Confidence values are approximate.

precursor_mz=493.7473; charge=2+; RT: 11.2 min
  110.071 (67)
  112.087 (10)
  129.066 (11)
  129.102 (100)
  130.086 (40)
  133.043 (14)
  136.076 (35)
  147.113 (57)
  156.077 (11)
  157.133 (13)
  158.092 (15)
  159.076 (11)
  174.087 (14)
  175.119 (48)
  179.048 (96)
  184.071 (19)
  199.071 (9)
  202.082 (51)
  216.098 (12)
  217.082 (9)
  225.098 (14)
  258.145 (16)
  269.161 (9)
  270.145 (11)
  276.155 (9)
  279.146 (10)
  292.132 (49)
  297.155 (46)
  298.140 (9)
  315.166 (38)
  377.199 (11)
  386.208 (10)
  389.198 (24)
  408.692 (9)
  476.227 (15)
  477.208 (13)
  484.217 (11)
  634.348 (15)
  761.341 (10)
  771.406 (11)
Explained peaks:
  147.113 y(1)
  276.155 y(2)
  377.199 y(3)
  634.348 y(6)
  771.406 y(7)
  386.208 y(7)^2
  216.098 b(2)
  129.102 y(1)-H2O
  130.086 y(1)-NH3
  258.145 y(2)-H2O
  199.071 b(2)-NH3
  110.071 imm. H
Interpretation: TNHSGLTEK (confidence 0.99)
Formula: C40H67N13O16; Error: -2.9 ppm; Share of listed intensity explained: 36%; Cleavages seen: 5 of 8; Taxon: Bos taurus; Order taken from the database: T1-N2, S4-L6

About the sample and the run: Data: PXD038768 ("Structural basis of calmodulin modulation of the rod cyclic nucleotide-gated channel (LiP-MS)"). The sample comes from Bos taurus. Conditions of this sample: material: rod outer segment membranes. Proteins were subjected to digestion with trypsin. Instrument: Orbitrap Exploris 480; fragmentation: HCD.